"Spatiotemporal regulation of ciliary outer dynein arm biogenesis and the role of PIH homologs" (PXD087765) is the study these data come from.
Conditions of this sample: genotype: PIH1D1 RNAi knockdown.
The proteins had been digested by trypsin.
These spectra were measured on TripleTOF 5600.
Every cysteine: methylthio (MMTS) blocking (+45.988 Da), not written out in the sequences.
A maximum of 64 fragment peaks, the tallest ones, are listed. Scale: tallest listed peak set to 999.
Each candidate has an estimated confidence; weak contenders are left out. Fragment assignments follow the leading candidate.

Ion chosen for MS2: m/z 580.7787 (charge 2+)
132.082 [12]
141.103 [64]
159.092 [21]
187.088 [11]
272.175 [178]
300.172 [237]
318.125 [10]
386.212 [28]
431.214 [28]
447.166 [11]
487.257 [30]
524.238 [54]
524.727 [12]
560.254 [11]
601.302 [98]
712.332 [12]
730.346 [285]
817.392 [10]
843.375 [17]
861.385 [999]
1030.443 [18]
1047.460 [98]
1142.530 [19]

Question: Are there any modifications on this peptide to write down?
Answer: Nope.

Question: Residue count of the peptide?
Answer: 9 residues.

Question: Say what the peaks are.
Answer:
272.18	y2
386.21	y3
487.26	y4
601.30	y5
730.35	y6
861.39	y7
1047.46	y8
524.24	y8^2+
300.17	b2
431.21	b3
560.25	b4
712.33	y6-H2O
843.38	y7-H2O
1030.44	y8-NH3
318.13	WM internal
447.17	WME internal
159.09	immonium W

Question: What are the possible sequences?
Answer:
* IWMENTNPR: 99%

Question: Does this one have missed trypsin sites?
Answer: No site was missed.

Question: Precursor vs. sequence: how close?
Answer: Using the theoretical m/z of 580.7795, one obtains an error of -1.4 ppm.

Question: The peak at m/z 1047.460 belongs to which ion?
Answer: It is y8 at m/z 1047.460: the last 8 residues (WMENTNPR), charge 1+.